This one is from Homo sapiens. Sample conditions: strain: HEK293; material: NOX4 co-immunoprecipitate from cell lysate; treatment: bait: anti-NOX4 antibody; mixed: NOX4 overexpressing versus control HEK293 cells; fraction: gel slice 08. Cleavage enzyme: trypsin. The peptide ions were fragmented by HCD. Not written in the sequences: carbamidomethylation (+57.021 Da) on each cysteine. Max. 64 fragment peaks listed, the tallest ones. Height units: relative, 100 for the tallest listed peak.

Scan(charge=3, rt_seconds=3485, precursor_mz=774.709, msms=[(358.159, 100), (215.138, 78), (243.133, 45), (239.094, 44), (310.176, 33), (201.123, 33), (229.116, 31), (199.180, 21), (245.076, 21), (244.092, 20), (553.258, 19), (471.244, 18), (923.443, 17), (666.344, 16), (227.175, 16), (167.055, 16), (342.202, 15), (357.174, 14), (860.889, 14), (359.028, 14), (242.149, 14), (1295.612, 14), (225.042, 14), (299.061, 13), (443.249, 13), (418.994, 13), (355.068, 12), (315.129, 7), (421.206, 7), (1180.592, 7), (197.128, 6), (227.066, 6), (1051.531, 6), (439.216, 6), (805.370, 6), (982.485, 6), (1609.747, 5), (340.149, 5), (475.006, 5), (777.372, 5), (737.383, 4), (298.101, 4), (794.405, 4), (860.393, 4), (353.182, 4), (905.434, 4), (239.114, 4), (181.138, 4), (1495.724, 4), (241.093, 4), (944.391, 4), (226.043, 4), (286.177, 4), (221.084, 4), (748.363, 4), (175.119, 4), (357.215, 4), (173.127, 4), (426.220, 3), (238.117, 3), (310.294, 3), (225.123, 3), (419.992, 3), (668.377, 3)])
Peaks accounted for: y2 +YK = 310.176; y3 +E = 439.216; y4 +N = 553.258; y5 +L = 666.344; y6 +Q = 794.405; y7 +E = 923.443; y8 +K = 1051.531; y9 +E = 1180.592; y10 +D = 1295.612; y13 +DAQ = 1609.747; y13++ = 805.370; y16++ +LLQ = 982.485; b2 +LE = 243.133; b3 +D = 358.159; b4 +L = 471.244; y3-H2O = 421.206; y6-NH3 = 777.372; y7-H2O = 905.434; y14-H2O++ = 860.393; y14-NH3++ = 860.889; b2-H2O = 225.123; b3-H2O = 340.149; a2 = 215.138; a4 = 443.249; int LL-CO = 199.180; int DL-CO = 201.123; int ED-H2O = 227.066; int LL = 227.175; int DL = 229.116; int LQ = 242.149; int QD = 244.092; int ED = 245.076; int QDA = 315.129; int DLL = 342.202; int LQD = 357.174
Candidate peptides:
- LEDLLQDAQDEKEQLNEYK selected as M+1 (strong)
Mods: none
Theoretical neutral mass: 2320.1071 Da
Bonds covered: 13 of 18
From protein: Plectin (PLEC, Q15149)
Protein's organism: Homo sapiens
Residues whose order the peaks leave open: L1-E2, L5-Q6, D7-Q9, Y18-K19